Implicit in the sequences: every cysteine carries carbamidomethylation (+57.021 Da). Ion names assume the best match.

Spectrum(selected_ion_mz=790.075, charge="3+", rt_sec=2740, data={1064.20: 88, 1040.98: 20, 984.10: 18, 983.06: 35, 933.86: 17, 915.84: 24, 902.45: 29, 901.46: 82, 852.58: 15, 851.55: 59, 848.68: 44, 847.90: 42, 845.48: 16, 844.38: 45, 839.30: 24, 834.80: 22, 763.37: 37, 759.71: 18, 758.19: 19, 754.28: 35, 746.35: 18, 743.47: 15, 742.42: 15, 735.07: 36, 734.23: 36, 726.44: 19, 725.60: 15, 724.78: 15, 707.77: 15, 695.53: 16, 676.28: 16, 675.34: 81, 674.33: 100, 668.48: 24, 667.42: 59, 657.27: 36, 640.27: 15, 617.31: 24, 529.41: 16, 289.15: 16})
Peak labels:
y2: 289.15
y11++: 529.41
y5: 617.31
y6-NH3: 657.27
b6: 667.42
b6 13C: 668.48
y6: 674.33
b14-H2O++: 725.60
b14++: 734.23
b15++: 763.37
y8: 844.38
y8 13C: 845.48
b17++: 847.90
y17++: 851.55
y9: 901.46
y9 13C: 902.45
b19++: 933.86
b20++: 983.06
b21++: 1040.98
y21++: 1064.20
Call: KIQPSIPEDTTTGVGGLGNVDNR (prob. 0.90)
Elemental formula: C99H166N30O37; Calculated mass: 2367.2030 Da; Backbone bonds with an ion: 10 of 22; From protein: Uncharacterized protein (TCDM_00468, V5BBR9); Location: 293-315; Precursor neutral mass: 2367.203 Da

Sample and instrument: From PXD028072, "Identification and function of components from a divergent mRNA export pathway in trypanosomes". Taxonomy: Trypanosoma cruzi Dm28c. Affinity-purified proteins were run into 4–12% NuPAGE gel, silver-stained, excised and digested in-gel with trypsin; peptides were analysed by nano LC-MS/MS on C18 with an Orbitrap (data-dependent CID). The protease used was trypsin. Measured on LTQ Orbitrap XL ETD. MS2 resolution: low (0.5 m/z tolerance).